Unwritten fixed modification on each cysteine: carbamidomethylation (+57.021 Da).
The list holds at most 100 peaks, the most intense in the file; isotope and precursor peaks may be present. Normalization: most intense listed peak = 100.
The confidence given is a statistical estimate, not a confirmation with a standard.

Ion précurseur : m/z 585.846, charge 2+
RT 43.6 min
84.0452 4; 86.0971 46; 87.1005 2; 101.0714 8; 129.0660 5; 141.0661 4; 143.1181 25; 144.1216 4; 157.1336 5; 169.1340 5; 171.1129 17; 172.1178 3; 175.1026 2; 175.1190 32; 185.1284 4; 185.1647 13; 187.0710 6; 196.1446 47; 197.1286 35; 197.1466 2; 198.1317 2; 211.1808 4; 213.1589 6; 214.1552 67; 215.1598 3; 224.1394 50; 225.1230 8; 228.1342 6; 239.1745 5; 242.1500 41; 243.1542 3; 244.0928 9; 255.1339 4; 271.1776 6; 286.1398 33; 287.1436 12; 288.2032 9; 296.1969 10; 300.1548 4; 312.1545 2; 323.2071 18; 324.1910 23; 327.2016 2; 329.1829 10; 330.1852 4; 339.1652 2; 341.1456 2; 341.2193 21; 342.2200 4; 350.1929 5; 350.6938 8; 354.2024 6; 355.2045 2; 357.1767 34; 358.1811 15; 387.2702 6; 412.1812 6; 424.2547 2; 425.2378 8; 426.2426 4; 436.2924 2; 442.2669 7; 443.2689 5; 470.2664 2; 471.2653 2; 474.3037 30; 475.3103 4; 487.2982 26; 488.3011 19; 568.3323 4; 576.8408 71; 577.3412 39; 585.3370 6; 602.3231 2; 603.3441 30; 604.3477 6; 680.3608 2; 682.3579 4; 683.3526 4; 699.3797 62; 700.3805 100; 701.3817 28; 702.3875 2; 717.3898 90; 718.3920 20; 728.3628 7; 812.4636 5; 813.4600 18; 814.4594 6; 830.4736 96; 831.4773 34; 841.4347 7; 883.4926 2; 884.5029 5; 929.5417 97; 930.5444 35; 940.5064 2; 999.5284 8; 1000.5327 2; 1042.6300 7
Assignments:
84.0452 → Imm-E-H2O
86.0971 → Imm-L/I
87.1005 → Imm-L/I 13C
101.0714 → a1
175.1190 → y1
185.1647 → internal-LV-CO
213.1589 → internal-LV
214.1552 → a2
215.1598 → a2 13C
224.1394 → b2-H2O
225.1230 → b2-NH3
228.1342 → internal-LN
242.1500 → b2
243.1542 → b2 13C
244.0928 → internal-NE
271.1776 → y2-NH3
288.2032 → y2
323.2071 → b3-H2O
324.1910 → b3-NH3
327.2016 → internal-VLN
341.2193 → b3
342.2200 → b3 13C
350.1929 → y6-H2O²⁺
387.2702 → y3
436.2924 → b4-H2O
474.3037 → y4
475.3103 → y4 13C
576.8408 → prec-H2O²⁺
577.3412 → prec-H2O²⁺ 13C
603.3441 → y5
604.3477 → y5 13C
680.3608 → b6-NH3
699.3797 → y6-H2O
717.3898 → y6
718.3920 → y6 13C
812.4636 → y7-H2O
830.4736 → y7
831.4773 → y7 13C
883.4926 → b8
929.5417 → y8
930.5444 → y8 13C
1042.6300 → y9
Potential peptides:
1. QLVLNESVIR - 0.99
Modifications: none
Monoisotopic mass: 1169.6768 Da
Protein's organism: Frankia alni
Precursor neutral mass: 1169.677 Da
Order not fixed by the main ion series: none
Probably co-isolated: GLDALPDGAAIR (2+), giving b2 171.1129, b3 286.1398, b4 357.1767, y5 487.2982, y6 602.3231

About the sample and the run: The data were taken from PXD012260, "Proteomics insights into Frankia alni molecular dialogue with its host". The sample analysed here came from Frankia alni ACN14a. Digestion of the proteins employed trypsin. Spectra from Q Exactive.